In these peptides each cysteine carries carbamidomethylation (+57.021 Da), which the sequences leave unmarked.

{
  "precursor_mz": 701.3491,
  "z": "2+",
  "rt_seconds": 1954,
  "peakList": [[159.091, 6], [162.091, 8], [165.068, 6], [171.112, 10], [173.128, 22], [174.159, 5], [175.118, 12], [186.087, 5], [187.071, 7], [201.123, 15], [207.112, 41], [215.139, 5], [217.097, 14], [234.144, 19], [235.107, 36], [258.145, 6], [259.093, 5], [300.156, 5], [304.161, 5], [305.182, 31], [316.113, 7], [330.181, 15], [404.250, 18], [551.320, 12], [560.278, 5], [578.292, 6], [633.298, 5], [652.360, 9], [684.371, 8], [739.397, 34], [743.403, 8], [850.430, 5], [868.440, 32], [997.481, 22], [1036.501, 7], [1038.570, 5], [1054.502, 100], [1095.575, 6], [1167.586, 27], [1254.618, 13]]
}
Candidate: FSLGEESTFVASK
Conf.: 0.99
Monoisotopic mass: 1400.6824 Da; Share of listed intensity explained: 84%; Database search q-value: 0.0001; Order not shown by the fragments: S12-K13
Fragment matches:
* 171.112 = internal LG
* 173.128 = internal SL-CO
* 187.071 = internal GE
* 201.123 = internal SL
* 207.112 = a2
* 217.097 = b2-H2O
* 234.144 = y2
* 235.107 = b2
* 258.145 = internal SLG
* 259.093 = internal EE
* 300.156 = internal LGE
* 305.182 = y3
* 316.113 = internal GEE
* 330.181 = b3-H2O
* 404.250 = y4
* 551.320 = y5
* 652.360 = y6
* 739.397 = y7
* 850.430 = y8-H2O
* 868.440 = y8
* 997.481 = y9
* 1036.501 = y10-H2O
* 1054.502 = y10
* 1167.586 = y11
* 1254.618 = y12

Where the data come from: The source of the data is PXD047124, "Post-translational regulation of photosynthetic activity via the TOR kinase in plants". The origin of the sample is Nicotiana benthamiana. Digest: trypsin. Peptides were fragmented with HCD and the spectra were recorded on Q Exactive.